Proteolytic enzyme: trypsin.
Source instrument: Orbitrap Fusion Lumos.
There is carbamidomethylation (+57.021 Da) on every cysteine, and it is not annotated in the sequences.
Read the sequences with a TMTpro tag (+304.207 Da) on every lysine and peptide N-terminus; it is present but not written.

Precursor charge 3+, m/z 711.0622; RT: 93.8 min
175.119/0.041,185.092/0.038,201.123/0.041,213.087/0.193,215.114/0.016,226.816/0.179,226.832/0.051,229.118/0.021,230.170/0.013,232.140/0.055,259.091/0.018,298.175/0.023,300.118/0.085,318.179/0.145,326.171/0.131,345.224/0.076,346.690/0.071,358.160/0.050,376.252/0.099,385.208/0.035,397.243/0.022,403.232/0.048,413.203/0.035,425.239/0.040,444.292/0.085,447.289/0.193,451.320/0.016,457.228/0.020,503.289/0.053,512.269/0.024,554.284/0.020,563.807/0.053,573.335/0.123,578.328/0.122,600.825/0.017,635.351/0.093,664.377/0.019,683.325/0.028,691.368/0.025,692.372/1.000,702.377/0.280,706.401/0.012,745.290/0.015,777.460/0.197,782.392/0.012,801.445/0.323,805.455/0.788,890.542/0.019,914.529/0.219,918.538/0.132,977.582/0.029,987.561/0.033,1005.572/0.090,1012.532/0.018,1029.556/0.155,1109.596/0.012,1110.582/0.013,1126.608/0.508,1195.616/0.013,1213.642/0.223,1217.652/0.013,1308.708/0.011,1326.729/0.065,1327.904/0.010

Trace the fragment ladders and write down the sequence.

Precursor: m/z 711.0622; charge: 3+; neutral mass: 2130.165 Da.

The y ions, taken from the C-terminus, build up from water plus a proton (19.018):
y1 175.119: +156.101 = R
y2 232.140: +57.021 = G
y3 345.224: +113.084 = L/I
y4 444.292: +99.068 = V
y5 573.335: +129.043 = E
y6 702.377: +129.042 = E
y7 801.445: +99.068 = V
y8 914.529: +113.084 = L/I
y9 1029.556: +115.027 = D
y10 1126.608: +97.052 = P
y11 1213.642: +87.034 = S
y12 1326.729: +113.087 = L/I
MH+ exceeds the last y ion by 804.44, corresponding to a gap, not read here

b series from the N-terminal end, starting value H+ (1.007):
b1 376.252: +375.245 = A with the terminal +304.21
b2 447.289: +71.037 = A
b3 578.328: +131.039 = M
b4 635.351: +57.023 = G
b5 692.372: +57.021 = G
b6 805.455: +113.083 = L/I
b7 918.538: +113.083 = L/I
b8 1005.572: +87.034 = S
b10 1217.652: +212.080 = a gap, perhaps D + P

The match is the peptide AAMGGLLSPDIVEEVLGR. Its calculated mass is 2130.168 Da. The ladders do not distinguish L from I.

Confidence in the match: 99%
Interpreted peaks: 175.119: y1; 232.140: y2; 345.224: y3; 444.292: y4; 573.335: y5; 702.377: y6; 801.445: y7; 914.529: y8; 1029.556: y9; 1126.608: y10; 563.807: y10^2; 1213.642: y11; 1326.729: y12; 376.252: b1; 447.289: b2; 578.328: b3; 635.351: b4; 692.372: b5; 805.455: b6; 918.538: b7; 1005.572: b8; 1217.652: b10; 215.114: y2-NH3; 1012.532: y9-NH3; 1308.708: y12-H2O; 987.561: b8-H2O; 664.377: a5; 777.460: a6; 890.542: a7; 977.582: a8; 185.092: int(SP); 201.123: int(LS); 213.087: int(PD); 229.118: int(DI); 259.091: int(EE); 298.175: int(LSP); 300.118: int(SPD); 326.171: int(PDI); 358.160: int(VEE); 413.203: int(LSPD); 425.239: int(PDIV); 457.228: int(DIVE); 554.284: int(PDIVE); 683.325: int(PDIVEE)